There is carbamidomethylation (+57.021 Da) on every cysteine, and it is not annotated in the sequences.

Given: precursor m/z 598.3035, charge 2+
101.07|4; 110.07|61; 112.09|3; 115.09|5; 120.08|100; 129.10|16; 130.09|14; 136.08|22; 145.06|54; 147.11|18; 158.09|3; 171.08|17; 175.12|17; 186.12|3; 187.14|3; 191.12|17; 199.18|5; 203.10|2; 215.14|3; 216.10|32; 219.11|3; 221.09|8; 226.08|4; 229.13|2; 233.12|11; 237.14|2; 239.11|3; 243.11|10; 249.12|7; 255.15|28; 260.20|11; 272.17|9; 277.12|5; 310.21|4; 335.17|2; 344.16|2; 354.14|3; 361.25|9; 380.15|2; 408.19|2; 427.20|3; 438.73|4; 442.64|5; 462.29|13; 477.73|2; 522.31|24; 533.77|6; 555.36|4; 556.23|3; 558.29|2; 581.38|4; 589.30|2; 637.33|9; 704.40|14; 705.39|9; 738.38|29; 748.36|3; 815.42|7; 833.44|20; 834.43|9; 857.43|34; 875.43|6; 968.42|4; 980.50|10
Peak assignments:
147.11 y1+ +K
260.20 y2+ +L
361.25 y3+ +T
462.29 y4+ +T
704.40 y6+ +NQ
833.44 y7+ +E
145.06 b2+ +SG
216.10 b3+ +A
129.10 y1-H2O+
130.09 y1-NH3+
815.42 y7-H2O+
589.30 precursor-H2O++
187.14 TL-CO internal
191.12 AF-CO internal
203.10 TT internal
215.14 TL internal
219.11 AF internal
243.11 NQ internal
249.12 FE-CO internal
277.12 FE internal
344.16 NQT internal
101.07 imm(Q)
120.08 imm(F)
Best candidate: SGAFENQTTLK (99%)
Mods: none; Calculated mass: 1194.5881 Da; Bond coverage: 8 of 10; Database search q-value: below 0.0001

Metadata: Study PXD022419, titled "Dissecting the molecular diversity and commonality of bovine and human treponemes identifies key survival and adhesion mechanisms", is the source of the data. Recorded for this sample: material: cell pellet. The proteins underwent trypsin digestion. Instrument of acquisition: Q Exactive.